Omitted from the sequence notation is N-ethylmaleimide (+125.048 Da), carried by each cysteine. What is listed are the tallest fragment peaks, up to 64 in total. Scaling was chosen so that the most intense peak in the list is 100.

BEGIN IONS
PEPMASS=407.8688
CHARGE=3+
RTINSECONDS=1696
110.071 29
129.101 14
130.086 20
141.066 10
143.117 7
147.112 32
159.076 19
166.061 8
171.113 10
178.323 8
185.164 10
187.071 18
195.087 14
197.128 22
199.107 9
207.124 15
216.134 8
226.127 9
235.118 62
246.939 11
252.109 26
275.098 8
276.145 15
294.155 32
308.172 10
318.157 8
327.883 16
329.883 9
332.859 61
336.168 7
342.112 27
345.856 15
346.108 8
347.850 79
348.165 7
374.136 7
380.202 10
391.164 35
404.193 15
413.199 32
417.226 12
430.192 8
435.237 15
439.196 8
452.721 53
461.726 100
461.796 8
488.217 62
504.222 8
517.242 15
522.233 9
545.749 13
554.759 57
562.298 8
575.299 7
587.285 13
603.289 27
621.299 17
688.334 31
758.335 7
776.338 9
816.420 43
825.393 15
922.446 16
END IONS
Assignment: LGEPHTVP(ox)CK (prob. 0.75) / none of these (prob. 0.25)
Measured neutral mass: 1220.585 Da
Fragment matches: 110.071 -> imm(H); 129.101 -> y1-H2O; 130.086 -> y1-NH3; 143.117 -> a2; 147.112 -> y1; 159.076 -> internal-GE-CO; 171.113 -> b2; 187.071 -> internal-GE; 207.124 -> internal-PH-CO; 235.118 -> internal-PH; 318.157 -> b6^2+; 336.168 -> internal-PHT; 342.112 -> internal-P(ox)C; 404.193 -> y6-H2O^2+; 413.199 -> y6^2+; 435.237 -> internal-PHTV; 452.721 -> y7-H2O^2+; 461.726 -> y7^2+; 488.217 -> y3; 517.242 -> y8-H2O^2+; 545.749 -> y9-H2O^2+; 554.759 -> y9^2+; 587.285 -> y4; 688.334 -> y5; 776.338 -> internal-PHTVP(ox)C; 825.393 -> y6; 922.446 -> y7

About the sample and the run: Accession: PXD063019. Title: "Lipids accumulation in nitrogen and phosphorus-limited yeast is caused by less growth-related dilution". The study covers Yarrowia lipolytica and Rhodotorula toruloides. Recorded for this sample: strain: IFO0880; material: cells; method: label-free data-dependent acquisition, Orbitrap Fusion Lumos. The peptides come from proteins digested with trypsin. Fragmentation by HCD.